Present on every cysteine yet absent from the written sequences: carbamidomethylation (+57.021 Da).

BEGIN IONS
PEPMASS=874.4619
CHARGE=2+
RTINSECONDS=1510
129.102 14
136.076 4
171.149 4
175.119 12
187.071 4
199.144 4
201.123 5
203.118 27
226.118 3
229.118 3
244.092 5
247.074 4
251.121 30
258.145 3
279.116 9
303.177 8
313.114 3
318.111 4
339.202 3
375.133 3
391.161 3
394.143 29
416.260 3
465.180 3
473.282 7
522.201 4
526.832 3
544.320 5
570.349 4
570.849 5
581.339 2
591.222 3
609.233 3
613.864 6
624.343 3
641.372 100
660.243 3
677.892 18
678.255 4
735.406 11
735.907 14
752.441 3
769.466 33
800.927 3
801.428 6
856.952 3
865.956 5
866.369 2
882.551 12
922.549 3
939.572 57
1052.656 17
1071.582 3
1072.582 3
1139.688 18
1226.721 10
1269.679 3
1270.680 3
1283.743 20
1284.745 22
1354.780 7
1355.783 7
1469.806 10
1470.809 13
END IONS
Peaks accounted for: 175.119 is y1, 187.071 is internal-DA, 201.123 is internal-SL, 226.118 is internal-PAG, 244.092 is internal-DAG, 247.074 is internal-MD, 251.121 is a2, 258.145 is internal-SLG, 279.116 is b2, 303.177 is y3, 318.111 is internal-MDA, 339.202 is internal-PAGL, 375.133 is internal-MDAG, 394.143 is b3, 416.260 is y4, 465.180 is b4, 473.282 is y5, 522.201 is b5, 526.832 is y11^2, 544.320 is y6, 570.349 is y12^2, 570.849 is y12^2 13C, 591.222 is b6-18, 609.233 is b6, 613.864 is y13^2, 624.343 is y7-17, 641.372 is y7, 677.892 is y15^2, 678.255 is b7-18, 735.406 is y16^2, 735.907 is y16^2 13C, 752.441 is y8-17, 769.466 is y8, 800.927 is y17^2, 801.428 is y17^2 13C, 866.369 is b9, 882.551 is y9, 922.549 is y10-17, 939.572 is y10, 1052.656 is y11, 1139.688 is y12, 1226.721 is y13, 1283.743 is y14, 1284.745 is y14 13C, 1354.780 is y15, 1355.783 is y15 13C, 1469.806 is y16, 1470.809 is y16 13C
Best hit: FMDAGSSLGLKPAGLGAR (very high)
Chemical formula: C76H126N22O23S
Precursor error: +0.3 ppm
Matched intensity: 86%
Bonds covered: 16 of 17
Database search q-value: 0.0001
Species: Coprothermobacter proteolyticus
Measured neutral mass: 1746.909 Da
Residues whose order the peaks leave open: G16-A17

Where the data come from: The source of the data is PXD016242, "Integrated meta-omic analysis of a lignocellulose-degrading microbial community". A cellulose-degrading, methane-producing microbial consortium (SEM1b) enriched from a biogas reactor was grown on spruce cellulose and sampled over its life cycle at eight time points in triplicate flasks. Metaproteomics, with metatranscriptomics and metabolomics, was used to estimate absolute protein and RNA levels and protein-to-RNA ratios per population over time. Experimental condition: organism: SEM1b microbial consortium (Ruminiclostridium thermocellum, Coprothermobacter proteolyticus, Methanothermobacter thermautotrophicus and others); material: cells from culture; medium: spruce cellulose medium; time: 13 h. The protease used was trypsin. Recorded with HCD fragmentation (instrument: Q Exactive).